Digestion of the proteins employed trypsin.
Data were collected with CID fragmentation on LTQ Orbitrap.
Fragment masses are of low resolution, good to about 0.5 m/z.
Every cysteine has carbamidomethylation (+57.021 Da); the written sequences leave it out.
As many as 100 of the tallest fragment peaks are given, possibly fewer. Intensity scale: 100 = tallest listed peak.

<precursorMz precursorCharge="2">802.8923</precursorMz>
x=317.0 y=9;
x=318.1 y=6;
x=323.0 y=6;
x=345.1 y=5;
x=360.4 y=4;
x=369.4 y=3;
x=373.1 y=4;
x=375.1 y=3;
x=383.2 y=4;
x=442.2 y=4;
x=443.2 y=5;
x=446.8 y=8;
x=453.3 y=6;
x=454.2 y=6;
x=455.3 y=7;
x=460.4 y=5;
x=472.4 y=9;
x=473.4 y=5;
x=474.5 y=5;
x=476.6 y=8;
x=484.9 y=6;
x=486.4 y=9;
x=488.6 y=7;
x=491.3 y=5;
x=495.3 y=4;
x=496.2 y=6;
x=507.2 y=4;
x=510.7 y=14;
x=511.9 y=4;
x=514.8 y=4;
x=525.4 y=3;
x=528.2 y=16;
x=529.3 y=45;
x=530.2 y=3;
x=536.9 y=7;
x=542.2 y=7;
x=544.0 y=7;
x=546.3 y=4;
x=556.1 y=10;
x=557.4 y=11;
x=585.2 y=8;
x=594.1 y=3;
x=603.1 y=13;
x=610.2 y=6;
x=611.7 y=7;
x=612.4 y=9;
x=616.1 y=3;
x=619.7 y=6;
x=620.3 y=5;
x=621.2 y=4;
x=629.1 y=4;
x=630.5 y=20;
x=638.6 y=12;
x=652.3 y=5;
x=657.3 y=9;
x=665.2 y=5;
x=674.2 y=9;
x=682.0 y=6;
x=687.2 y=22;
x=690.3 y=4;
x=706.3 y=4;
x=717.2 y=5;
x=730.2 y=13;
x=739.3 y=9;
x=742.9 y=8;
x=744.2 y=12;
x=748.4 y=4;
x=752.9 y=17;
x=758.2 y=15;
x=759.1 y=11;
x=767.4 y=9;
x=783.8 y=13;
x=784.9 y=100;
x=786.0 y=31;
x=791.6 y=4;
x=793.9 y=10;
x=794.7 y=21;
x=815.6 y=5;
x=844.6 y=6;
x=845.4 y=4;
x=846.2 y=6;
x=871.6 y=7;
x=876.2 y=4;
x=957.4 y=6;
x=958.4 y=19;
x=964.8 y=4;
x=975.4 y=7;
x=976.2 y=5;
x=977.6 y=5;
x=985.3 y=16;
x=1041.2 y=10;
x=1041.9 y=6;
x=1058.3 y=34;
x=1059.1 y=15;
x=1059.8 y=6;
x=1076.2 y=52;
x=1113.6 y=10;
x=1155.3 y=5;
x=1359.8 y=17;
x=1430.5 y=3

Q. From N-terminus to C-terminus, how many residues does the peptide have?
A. 15 residues.

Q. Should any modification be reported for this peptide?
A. Modifications to report: none.

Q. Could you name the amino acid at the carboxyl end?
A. Arginine, symbol R.

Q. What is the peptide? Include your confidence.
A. VYDNQGGQLTPDAAR, probability 99%

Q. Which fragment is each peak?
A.
529.3: y5
530.2: y5 isotope
557.4: y11 2+
603.1: b5-NH3
612.4: y6-H2O
620.3: b5
630.5: y6
793.9: p-H2O 2+
844.6: b8-H2O
871.6: y8
958.4: b9-NH3
975.4: b9
1113.6: y11
1359.8: b13

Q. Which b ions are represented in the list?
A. b5, b9 and b13.

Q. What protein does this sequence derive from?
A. phosphoglucomutase (alpha-D-glucose-1,6-bisphosphate-dependent) (C8U37_10249, A0A2T5IQ57), residues 150 to 164.